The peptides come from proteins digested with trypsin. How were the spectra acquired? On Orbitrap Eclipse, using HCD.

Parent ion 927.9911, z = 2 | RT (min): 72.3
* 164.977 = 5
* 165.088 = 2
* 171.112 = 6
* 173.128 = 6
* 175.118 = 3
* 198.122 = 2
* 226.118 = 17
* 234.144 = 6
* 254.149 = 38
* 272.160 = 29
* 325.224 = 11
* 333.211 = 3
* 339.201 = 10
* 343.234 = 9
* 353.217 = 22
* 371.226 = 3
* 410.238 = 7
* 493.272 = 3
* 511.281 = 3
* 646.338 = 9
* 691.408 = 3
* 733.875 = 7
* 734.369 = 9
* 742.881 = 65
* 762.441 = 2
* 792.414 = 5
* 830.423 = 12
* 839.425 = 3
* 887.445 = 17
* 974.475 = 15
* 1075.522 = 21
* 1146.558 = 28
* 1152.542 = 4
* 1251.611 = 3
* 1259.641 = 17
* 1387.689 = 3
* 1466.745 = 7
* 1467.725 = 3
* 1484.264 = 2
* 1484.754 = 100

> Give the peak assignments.
234.144 -> y2, 333.211 -> y3, 646.338 -> y6, 830.423 -> y8, 887.445 -> y9, 974.475 -> y10, 1075.522 -> y11, 1146.558 -> y12, 1259.641 -> y13, 1387.689 -> y14, 1484.754 -> y15, 742.881 -> y15++, 792.414 -> y16++, 171.112 -> b2, 272.160 -> b3, 371.226 -> b4, 1466.745 -> y15-H2O, 1467.725 -> y15-NH3, 733.875 -> y15-H2O++, 734.369 -> y15-NH3++, 254.149 -> b3-H2O, 353.217 -> b4-H2O, 691.408 -> b7-H2O, 762.441 -> b8-H2O, 343.234 -> a4, 198.122 -> int. PQ-CO, 226.118 -> int. PQ, 339.201 -> int. PQL, 410.238 -> int. PQLA, 511.281 -> int. PQLAT

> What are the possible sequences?
VATVPQLATSGPSPTDVSK
Certainty: 99%
Competing matches: none found

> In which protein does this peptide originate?
Filamin, alpha (Flna, A0A8C2LZW1), residues 2541 to 2559; it is shared, with other genes numbering 1.